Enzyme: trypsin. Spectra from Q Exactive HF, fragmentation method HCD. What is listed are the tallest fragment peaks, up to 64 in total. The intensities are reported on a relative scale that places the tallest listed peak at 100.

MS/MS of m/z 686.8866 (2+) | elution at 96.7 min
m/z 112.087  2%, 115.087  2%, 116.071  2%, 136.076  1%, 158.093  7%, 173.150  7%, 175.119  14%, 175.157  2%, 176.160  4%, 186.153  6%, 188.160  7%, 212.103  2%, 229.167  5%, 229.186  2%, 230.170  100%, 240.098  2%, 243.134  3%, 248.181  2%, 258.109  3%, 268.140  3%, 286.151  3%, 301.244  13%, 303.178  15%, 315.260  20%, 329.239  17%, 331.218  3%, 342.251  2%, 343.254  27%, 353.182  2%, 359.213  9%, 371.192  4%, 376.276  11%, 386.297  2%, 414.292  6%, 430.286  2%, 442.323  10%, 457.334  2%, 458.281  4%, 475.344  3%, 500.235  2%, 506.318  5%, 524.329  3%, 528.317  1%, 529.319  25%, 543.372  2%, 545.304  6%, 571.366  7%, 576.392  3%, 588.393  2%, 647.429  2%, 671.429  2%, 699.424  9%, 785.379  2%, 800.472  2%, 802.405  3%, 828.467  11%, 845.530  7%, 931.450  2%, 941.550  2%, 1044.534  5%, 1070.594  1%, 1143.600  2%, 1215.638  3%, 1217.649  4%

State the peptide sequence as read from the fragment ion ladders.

The precursor's neutral mass is 1371.759 Da, given m/z 686.8866 and charge 2+.

y series, read from the C-terminus, starting from water plus a proton (19.018):
y1 175.119: +156.101 = R
y ion 303.178: +128.059 = possibly Q, or A + G (order not shown)
y ion 545.304: +242.126 = possibly E + L/I (order not shown)
y ion 802.405: +257.101 = possibly A + W, or C(+57.02) + P, or E + Q (order not shown)
y ion 931.450: +129.045 = E
y ion 1044.534: +113.084 = L/I
MH+ minus the last y ion: 328.23 = V with the terminal +229.16

The b series is read from the N-terminus and starts from a proton (1.007):
b1 329.239: +328.232 = V with the terminal +229.16
b2 442.323: +113.084 = L/I
b3 571.366: +129.043 = E
b4 699.424: +128.058 = Q
b5 828.467: +129.043 = E
b6 941.550: +113.083 = L/I
b7 1070.594: +129.044 = E
From the last b ion up to MH+ less water: 284.16 = possibly Q + R (order not shown)

Combined: (+229.16)-VLEQELE{128.059}R. These steps give only the mass of each gap. Leu and Ile weigh the same, so both are written L.

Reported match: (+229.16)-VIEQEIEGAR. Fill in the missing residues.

128.059 Da is GA, whose residues add up to 128.059.
Peptide mass: 1371.756 Da (calculated).

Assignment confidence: secure
Peaks accounted for: 175.119 y1; 303.178 y3; 545.304 y5; 802.405 y7; 931.450 y8; 1044.534 y9; 329.239 b1; 442.323 b2; 571.366 b3; 699.424 b4; 828.467 b5; 941.550 b6; 1070.594 b7; 158.093 y1-NH3; 286.151 y3-NH3; 785.379 y7-NH3; 301.244 a1; 543.372 a3; 671.429 a4; 800.472 a5; 240.098 EGA-H2O internal; 258.109 EGA internal; 353.182 IEQ-H2O internal; 371.192 IEQ internal; 500.235 IEQE internal; 112.087 R-NH3 immonium; 230.170 cleaved tag
Another precursor seems to contribute: (+229.16)-LADPTATVK(+229.16) [z=2] - 376.276 y1; 414.292 b2; 475.344 y2; 529.319 b3; 576.392 y3; 647.429 y4; 845.530 y6